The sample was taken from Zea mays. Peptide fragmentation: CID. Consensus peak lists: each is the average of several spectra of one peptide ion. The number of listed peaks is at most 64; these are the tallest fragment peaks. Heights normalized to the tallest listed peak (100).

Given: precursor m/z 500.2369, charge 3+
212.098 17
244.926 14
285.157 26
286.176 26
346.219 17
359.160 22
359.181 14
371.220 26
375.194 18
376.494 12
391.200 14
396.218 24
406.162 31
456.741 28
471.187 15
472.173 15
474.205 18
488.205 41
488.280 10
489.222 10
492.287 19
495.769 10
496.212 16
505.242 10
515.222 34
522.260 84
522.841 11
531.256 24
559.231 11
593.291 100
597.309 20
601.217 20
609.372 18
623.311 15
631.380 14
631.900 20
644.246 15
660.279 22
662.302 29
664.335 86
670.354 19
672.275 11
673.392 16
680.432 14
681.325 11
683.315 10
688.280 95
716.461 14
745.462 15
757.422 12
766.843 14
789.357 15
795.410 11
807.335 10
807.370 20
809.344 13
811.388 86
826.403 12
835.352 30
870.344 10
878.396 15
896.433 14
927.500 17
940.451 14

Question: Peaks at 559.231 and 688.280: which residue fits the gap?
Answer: The match is glutamate (E): gap 129.049, residue mass 129.043.

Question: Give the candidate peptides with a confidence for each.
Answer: PNFEAEFAAFAER (prob. 0.99)

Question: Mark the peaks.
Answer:
593.291	y5+
688.280	b6+
664.335	y6+
811.388	y7+
522.260	y4+
488.205	b4+
835.352	b7+
531.256	a5+
660.279	a6+
359.160	b3+
375.194	y3+
212.098	b2+
471.187	b4-NH3+
940.451	y8+
559.231	b5+
505.242	y4-NH3+

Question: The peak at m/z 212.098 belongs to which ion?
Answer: At m/z 212.098 the ion is b2+, which denotes the first 2 residues (PN), charge 1+.